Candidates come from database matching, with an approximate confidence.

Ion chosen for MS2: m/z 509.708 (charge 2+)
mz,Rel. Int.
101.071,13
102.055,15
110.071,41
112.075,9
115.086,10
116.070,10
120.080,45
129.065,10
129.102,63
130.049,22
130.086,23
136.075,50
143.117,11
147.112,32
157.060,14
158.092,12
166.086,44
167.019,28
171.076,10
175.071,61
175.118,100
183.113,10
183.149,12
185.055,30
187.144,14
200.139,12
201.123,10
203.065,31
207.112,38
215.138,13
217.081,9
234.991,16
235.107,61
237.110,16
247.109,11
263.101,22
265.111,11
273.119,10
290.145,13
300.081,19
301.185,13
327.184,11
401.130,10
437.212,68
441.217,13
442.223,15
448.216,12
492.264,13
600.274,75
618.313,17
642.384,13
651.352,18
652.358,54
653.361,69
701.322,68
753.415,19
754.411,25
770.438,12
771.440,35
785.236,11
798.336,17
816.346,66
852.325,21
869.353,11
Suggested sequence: DSDTYFDR
Confidence: 99%
PTMs: none
Chemical formula: C43H59N11O18
Backbone bonds with an ion: 6 of 7
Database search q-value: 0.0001
From protein: Putative phosphoenolpyruvate synthase regulatory protein (VC_A0986, Q9KKW4)
Protein positions: 122-129
Stretches of unproven order: D1-S2
Matched peaks: 120.080: immonium F, 136.075: immonium Y, 158.092: y(1)-NH3, 175.071: a(2), 175.118: y(1), 185.055: b(2)-H2O, 203.065: b(2), 217.081: int. DT, 235.107: int. FD-CO, 263.101: int. FD, 273.119: y(2)-NH3, 290.145: y(2), 300.081: b(3)-H2O, 401.130: b(4)-H2O, 437.212: y(3), 600.274: y(4), 701.322: y(5), 798.336: y(6)-H2O, 816.346: y(6)

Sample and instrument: This sample is of Vibrio cholerae O1 biovar El Tor str. N16961 origin. Sample conditions: material: cell lysate immunoprecipitate; genotype: wild type with SPA-tagged vcdP over-expression plasmid; treatment: anti-FLAG pull-down; medium: LB; time: mid-log phase. The sample was digested using trypsin. The peptide ions were fragmented by HCD; the mass spectrometer was Q Exactive Plus.